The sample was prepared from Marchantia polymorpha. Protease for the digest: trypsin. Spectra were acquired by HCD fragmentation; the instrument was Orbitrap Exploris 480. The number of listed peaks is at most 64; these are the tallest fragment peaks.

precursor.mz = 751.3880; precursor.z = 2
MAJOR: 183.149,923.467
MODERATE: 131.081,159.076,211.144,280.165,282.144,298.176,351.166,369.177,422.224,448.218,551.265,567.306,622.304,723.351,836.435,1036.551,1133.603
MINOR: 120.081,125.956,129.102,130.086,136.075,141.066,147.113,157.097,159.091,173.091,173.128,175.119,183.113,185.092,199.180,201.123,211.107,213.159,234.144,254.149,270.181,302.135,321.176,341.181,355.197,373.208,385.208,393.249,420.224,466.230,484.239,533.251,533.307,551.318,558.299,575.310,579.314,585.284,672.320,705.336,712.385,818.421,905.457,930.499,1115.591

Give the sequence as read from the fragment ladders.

With m/z 751.3880 and charge 2+, the precursor has a neutral mass of 1500.761 Da.

The y series goes from the C-terminus, and its starting value is water plus a proton (19.018):
y1 147.113: +128.095 = K
y2 234.144: +87.031 = S
y3 321.176: +87.032 = S
y4 422.224: +101.048 = T
y5 551.265: +129.041 = E
y6 622.304: +71.039 = A
y7 723.351: +101.047 = T
y8 836.435: +113.084 = L/I
y9 923.467: +87.032 = S
y10 1036.551: +113.084 = L/I
y11 1133.603: +97.052 = P
From the last y ion to the whole peptide (MH+): 368.17 = an unread stretch

b series read N-terminus first; origin at a proton (1.007):
b ion 211.107: +210.100 = an unread stretch
b ion 282.144: +71.037 = A
b ion 369.177: +87.033 = S
b ion 466.230: +97.053 = P
b ion 579.314: +113.084 = L/I

The steps fix (210.100 Da)ASPLSLTAETSSK, where a mass stands for residues that they leave open. Mass does not tell L from I, so L stands for either.

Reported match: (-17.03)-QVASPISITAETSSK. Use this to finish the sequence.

- (-17.03)-QV: calculated 210.100, observed 210.100
Calculated mass 1500.767 Da; observed 1500.761 Da.

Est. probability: 99%
Explained peaks: 129.102 y1-H2O, 130.086 y1-NH3, 131.081 AS-CO internal, 141.066 AS-H2O internal, 147.113 y1, 157.097 SP-CO internal, 159.076 AS internal, 173.091 TA internal, 173.128 IS-CO internal, 183.113 a2, 183.149 PI-CO internal, 185.092 SP internal, 201.123 IS internal, 211.107 b2, 211.144 PI internal, 234.144 y2, 254.149 a3, 280.165 SPI-H2O internal, 282.144 b3, 298.176 SPI internal, 302.135 TAE internal, 321.176 y3, 341.181 a4, 351.166 b4-H2O, 355.197 VASP internal, 369.177 b4, 373.208 SITA internal, 385.208 SPIS internal, 422.224 y4, 448.218 b5-H2O, 466.230 b5, 533.251 y5-H2O, 551.265 y5, 551.318 a6, 558.299 y11-H2O++, 567.306 y11++, 579.314 b6, 622.304 y6, 705.336 y7-H2O, 723.351 y7, 818.421 y8-H2O, 836.435 y8, 905.457 y9-H2O, 923.467 y9, 1036.551 y10, 1115.591 y11-H2O, 1133.603 y11